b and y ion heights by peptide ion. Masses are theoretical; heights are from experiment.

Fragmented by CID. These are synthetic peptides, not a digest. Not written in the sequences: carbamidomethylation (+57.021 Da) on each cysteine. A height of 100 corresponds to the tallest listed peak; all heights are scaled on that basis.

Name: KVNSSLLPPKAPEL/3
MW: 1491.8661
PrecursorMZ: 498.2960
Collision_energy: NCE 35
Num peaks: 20
228.17 2 b2
279.17 2 y5 2+
327.69 1 y6 2+
342.21 7 b3
358.20 7 y3
371.73 26 b7 2+
376.22 100 y7 2+
420.25 11 b8 2+
432.76 32 y8 2+
489.31 32 y9 2+
568.35 5 b11 2+
616.87 4 b12 2+
629.36 33 b6
633.36 2 y12 2+
654.38 23 y6
681.39 100 b13 2+
682.89 40 y13 2+
742.45 61 b7
751.43 47 y7
864.52 18 y8

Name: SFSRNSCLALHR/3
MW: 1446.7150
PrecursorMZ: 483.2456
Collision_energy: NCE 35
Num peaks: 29
156.59 1 y2 2+
175.12 5 y1
213.13 2 y3 2+
235.11 10 b2
248.65 4 y4 2+
305.20 3 y5 2+
312.18 10 y2
322.14 3 b3
340.16 2 b6 2+
385.21 2 y6 2+
420.18 7 b7 2+
425.26 28 y3
428.73 3 y7 2+
476.72 35 b8 2+
478.24 3 b4
496.30 33 y4
512.24 5 b9 2+
563.80 2 y9 2+
568.78 2 b10 2+
592.28 5 b5
607.31 100 y10 2+
609.38 15 y5
637.31 5 b11 2+
679.32 2 b6
680.85 5 y11 2+
769.41 2 y6
839.35 5 b7
952.43 2 b8
1023.47 1 b9

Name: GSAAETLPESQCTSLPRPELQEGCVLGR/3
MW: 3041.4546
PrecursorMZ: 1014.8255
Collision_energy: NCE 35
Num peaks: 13
630.31 4 b7
755.89 11 y13 2+
812.44 3 y14 2+
856.40 2 b9
943.44 2 b10
986.49 3 y17 2+
1050.52 2 y18 2+
1094.04 4 y19 2+
1158.56 1 y20 2+
1207.08 100 y21 2+
1263.63 10 y22 2+
1314.15 13 y23 2+
1378.67 4 y24 2+

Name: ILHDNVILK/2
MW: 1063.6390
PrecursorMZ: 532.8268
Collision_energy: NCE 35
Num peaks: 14
227.18 2 b2
260.20 3 y2
346.69 1 b6 2+
364.23 6 b3
373.28 2 y3
419.74 100 y7 2+
476.28 19 y8 2+
479.26 2 b4
586.39 3 y5
692.37 4 b6
701.42 11 y6
805.46 20 b7
838.48 15 y7
918.54 5 b8

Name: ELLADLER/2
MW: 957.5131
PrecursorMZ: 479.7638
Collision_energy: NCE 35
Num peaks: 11
175.12 12 y1
243.13 11 b2
304.16 27 y2
356.22 5 b3
358.70 36 y6 2+
417.25 35 y3
427.26 3 b4
532.27 100 y4
542.28 2 b5
603.31 62 y5
716.39 29 y6

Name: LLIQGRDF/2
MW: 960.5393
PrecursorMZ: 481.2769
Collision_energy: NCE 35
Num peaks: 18
166.09 2 y1
227.18 64 b2
281.11 4 y2
311.65 2 y5 2+
340.26 19 b3
341.22 3 b6 2+
368.19 86 y6 2+
398.74 7 b7 2+
424.73 4 y7 2+
437.21 3 y3
468.32 14 b4
494.24 57 y4
525.34 1 b5
622.29 75 y5
681.44 5 b6
735.38 100 y6
796.47 4 b7
848.46 4 y7

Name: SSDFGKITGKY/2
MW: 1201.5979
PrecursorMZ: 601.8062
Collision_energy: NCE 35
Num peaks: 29
175.07 5 b2
182.08 9 y1
290.10 55 b3
291.17 4 y5 2+
310.18 14 y2
311.65 3 b6 2+
355.22 2 y6 2+
367.20 37 y3
368.19 5 b7 2+
383.73 2 y7 2+
418.71 7 b8 2+
437.17 20 b4
447.22 1 b9 2+
457.26 79 y8 2+
468.25 54 y4
494.19 21 b5
511.27 34 b10 2+
514.77 94 y9 2+
558.29 34 y10 2+
581.33 44 y5
622.28 19 b6
709.42 20 y6
735.37 63 b7
766.45 100 y7
836.41 63 b8
893.44 45 b9
913.51 53 y8
1021.53 33 b10
1028.54 29 y9

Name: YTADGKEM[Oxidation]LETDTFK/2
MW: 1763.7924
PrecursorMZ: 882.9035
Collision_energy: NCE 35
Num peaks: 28
294.18 7 y2
395.23 50 y3
451.18 29 b4
510.26 14 y4
611.30 57 y5
629.31 7 y10 2+
636.30 21 b6
657.82 100 y11 2+
715.33 21 y12 2+
736.32 21 b13 2+
740.35 36 y6
750.85 71 y13 2+
765.34 21 b7
801.37 36 y14 2+
853.43 29 y7
912.38 7 b8
1000.47 36 y8
1025.46 14 b9
1129.51 64 y9
1154.50 29 b10
1255.55 7 b11
1257.60 14 y10
1314.62 57 y11
1370.58 43 b12
1429.65 7 y12
1471.63 14 b13
1500.69 14 y13
1618.69 7 b14

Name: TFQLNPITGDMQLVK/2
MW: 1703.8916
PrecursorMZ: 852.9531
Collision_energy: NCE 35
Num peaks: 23
359.27 3 y3
377.18 7 b3
487.32 3 y4
490.27 7 b4
604.31 19 b5
618.36 3 y5
701.36 2 b6
728.90 11 y13 2+
733.39 3 y6
790.41 18 y7
802.43 2 y14 2+
814.45 5 b7
891.46 15 y8
915.49 5 b8
1004.54 3 y9
1087.54 3 b10
1101.60 100 y10
1215.64 28 y11
1218.58 3 b11
1328.72 10 y12
1346.64 3 b12
1459.72 3 b13
1558.79 9 b14

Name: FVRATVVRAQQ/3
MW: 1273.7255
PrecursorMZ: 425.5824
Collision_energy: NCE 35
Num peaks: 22
147.08 17 y1
247.14 4 b2
251.64 2 y4 2+
275.14 3 y2
288.17 12 b5 2+
301.17 13 y5 2+
337.70 26 b6 2+
346.17 6 y3
350.71 5 y6 2+
387.24 12 b7 2+
401.23 4 y7 2+
403.25 6 b3
465.29 15 b8 2+
474.28 8 b4
500.81 16 b9 2+
502.27 19 y4
514.80 14 y9 2+
564.84 100 b10 2+
575.33 13 b5
601.34 24 y5
674.40 22 b6
700.41 2 y6

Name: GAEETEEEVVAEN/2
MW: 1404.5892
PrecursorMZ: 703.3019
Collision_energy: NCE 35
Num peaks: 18
262.10 6 y2
333.14 36 y3
387.15 4 b4
432.21 30 y4
488.20 5 b5
531.28 16 y5
617.24 16 b6
660.32 19 y6
746.28 15 b7
789.36 21 y7
875.33 17 b8
918.41 9 y8
974.39 54 b9
1019.45 14 y9
1073.46 100 b10
1144.50 18 b11
1148.50 2 y10
1273.54 30 b12

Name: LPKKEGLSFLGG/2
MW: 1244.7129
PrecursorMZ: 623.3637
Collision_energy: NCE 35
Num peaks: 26
211.14 3 b2
246.14 6 y3
327.20 2 b6 2+
339.24 5 b3
383.74 4 b7 2+
393.21 2 y4
427.26 3 b8 2+
467.33 4 b4
480.25 7 y5
500.79 50 b9 2+
518.30 59 y10 2+
557.34 96 b10 2+
566.82 100 y11 2+
585.85 41 b11 2+
593.33 8 y6
596.38 11 b5
650.35 3 y7
653.40 6 b6
766.48 21 b7
779.39 4 y8
853.51 8 b8
907.49 13 y9
1000.58 19 b9
1035.58 12 y10
1113.67 3 b10
1132.64 3 y11

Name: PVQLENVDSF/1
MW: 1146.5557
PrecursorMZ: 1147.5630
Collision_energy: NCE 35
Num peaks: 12
325.19 5 b3
438.27 9 b4
467.21 2 y4
567.31 54 b5
581.26 1 y5
681.36 33 b6
710.30 3 y6
780.43 100 b7
823.38 8 y7
895.45 53 b8
951.44 9 y8
982.48 40 b9

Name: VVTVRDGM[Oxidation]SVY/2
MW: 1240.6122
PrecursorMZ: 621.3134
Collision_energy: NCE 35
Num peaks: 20
182.08 2 y1
199.14 3 b2
281.15 1 y2
300.19 2 b3
368.18 2 y3
399.26 1 b4
437.73 2 b8 2+
481.24 24 b9 2+
522.24 100 y9 2+
530.78 68 b10 2+
555.36 8 b5
670.39 1 b6
687.27 3 y6
727.41 1 b7
843.37 5 y7
874.45 8 b8
942.43 2 y8
961.48 8 b9
1043.48 14 y9
1060.55 12 b10